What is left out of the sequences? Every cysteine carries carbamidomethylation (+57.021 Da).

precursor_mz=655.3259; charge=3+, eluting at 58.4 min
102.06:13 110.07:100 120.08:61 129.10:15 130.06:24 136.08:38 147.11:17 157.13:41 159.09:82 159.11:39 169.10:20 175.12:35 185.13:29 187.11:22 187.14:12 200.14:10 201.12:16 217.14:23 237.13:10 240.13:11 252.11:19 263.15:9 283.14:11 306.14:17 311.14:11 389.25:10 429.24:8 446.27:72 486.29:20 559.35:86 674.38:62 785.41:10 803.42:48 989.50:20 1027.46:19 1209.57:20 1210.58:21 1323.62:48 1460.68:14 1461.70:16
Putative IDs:
* VSAFVHNGYWEDIGTIR - almost certain, 99%
PTMs: none
Calculated mass: 1962.9588 Da
Mass error: -1.5 ppm
Protein: Glucose-1-phosphate adenylyltransferase (HMPREF9195_01370, A0AA87TEV3)
Neutral mass: 1962.956 Da
Stretches of unproven order: V1-S2, A3-V5, G8-Y9, T15-I16
Interpreted peaks: 175.12: y1, 389.25: y3, 446.27: y4, 559.35: y5, 674.38: y6, 803.42: y7, 989.50: y8, 1209.57: y10, 1323.62: y11, 1460.68: y12, 187.11: b2, 429.24: y4-NH3, 785.41: y7-H2O, 169.10: b2-H2O, 240.13: b3-H2O, 159.11: a2, 237.13: int. VH, 252.11: int. HN, 306.14: int. SAF, 102.06: imm E, 110.07: imm H, 120.08: imm F, 136.08: imm Y, 159.09: imm W, 1210.58: y10 isotope

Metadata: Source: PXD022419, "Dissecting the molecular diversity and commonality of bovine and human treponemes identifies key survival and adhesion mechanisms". Sample details: material: cell pellet. Proteins were digested with trypsin. The mass spectrometer used for acquisition was Q Exactive.